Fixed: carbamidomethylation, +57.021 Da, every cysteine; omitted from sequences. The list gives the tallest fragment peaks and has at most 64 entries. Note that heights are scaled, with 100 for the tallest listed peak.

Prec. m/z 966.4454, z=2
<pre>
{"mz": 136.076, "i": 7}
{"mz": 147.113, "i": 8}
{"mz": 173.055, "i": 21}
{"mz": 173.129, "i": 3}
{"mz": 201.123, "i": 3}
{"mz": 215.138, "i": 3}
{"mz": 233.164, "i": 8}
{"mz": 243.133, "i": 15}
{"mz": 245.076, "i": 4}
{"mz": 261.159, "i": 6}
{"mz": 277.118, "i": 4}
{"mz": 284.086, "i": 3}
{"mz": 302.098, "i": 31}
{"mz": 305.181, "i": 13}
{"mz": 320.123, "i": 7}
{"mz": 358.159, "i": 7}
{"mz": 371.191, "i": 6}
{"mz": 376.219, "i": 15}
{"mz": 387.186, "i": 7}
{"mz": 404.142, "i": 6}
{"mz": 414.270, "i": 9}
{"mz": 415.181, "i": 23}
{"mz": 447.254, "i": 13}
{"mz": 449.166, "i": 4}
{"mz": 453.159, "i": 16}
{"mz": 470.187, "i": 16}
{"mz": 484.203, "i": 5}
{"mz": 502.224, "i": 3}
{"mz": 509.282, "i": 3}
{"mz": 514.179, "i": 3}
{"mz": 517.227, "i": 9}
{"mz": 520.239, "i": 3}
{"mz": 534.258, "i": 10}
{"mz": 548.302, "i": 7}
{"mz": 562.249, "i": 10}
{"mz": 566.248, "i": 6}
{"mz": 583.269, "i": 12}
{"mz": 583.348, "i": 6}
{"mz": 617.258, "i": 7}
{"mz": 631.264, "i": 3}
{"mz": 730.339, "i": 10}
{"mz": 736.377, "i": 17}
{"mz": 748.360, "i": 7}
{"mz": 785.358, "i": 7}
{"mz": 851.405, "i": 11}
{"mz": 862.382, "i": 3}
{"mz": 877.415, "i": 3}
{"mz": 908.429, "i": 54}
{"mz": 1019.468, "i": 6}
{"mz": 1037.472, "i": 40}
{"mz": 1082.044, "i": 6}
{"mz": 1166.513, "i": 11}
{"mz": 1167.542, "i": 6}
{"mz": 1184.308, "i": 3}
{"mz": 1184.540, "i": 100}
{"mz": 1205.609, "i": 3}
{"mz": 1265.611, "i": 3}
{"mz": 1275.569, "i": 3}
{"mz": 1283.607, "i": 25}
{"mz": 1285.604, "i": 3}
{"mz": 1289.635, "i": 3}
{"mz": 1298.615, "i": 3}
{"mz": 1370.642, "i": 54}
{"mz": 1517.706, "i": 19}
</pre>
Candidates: {"GDELFSVFEGDSTTAAGTK": "99%"}
PTMs: none; Calculated monoisotopic mass: 1930.8796 Da; Precursor mass error: -1.7 ppm; Bonds covered: 15 of 18; Protein: Exosome RNA helicase MTR4 (MTREX, P42285); Position in protein: 6-24; Measured neutral mass: 1930.876 Da; Order not fixed by the main ion series: G1-D2, S12-T13, G17-T18
Peak labels:
m/z 147.113: y1
m/z 173.055: b2
m/z 215.138: int EL-CO
m/z 233.164: int LF-CO
m/z 243.133: int EL
m/z 245.076: int DE
m/z 261.159: int LF
m/z 277.118: int FE
m/z 284.086: b3-H2O
m/z 302.098: b3
m/z 305.181: y3
m/z 358.159: int DEL
m/z 376.219: y4
m/z 387.186: a4
m/z 415.181: b4
m/z 447.254: y5
m/z 449.166: int FEGD
m/z 534.258: a5
m/z 548.302: y6
m/z 562.249: b5
m/z 631.264: b6-H2O
m/z 730.339: b7-H2O
m/z 736.377: y8
m/z 851.405: y9
m/z 877.415: b8-H2O
m/z 908.429: y10
m/z 1019.468: y11-H2O
m/z 1037.472: y11
m/z 1184.540: y12
m/z 1283.607: y13
m/z 1370.642: y14
m/z 1517.706: y15

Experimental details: Sample organism: Homo sapiens. Fragmentation was carried out by HCD.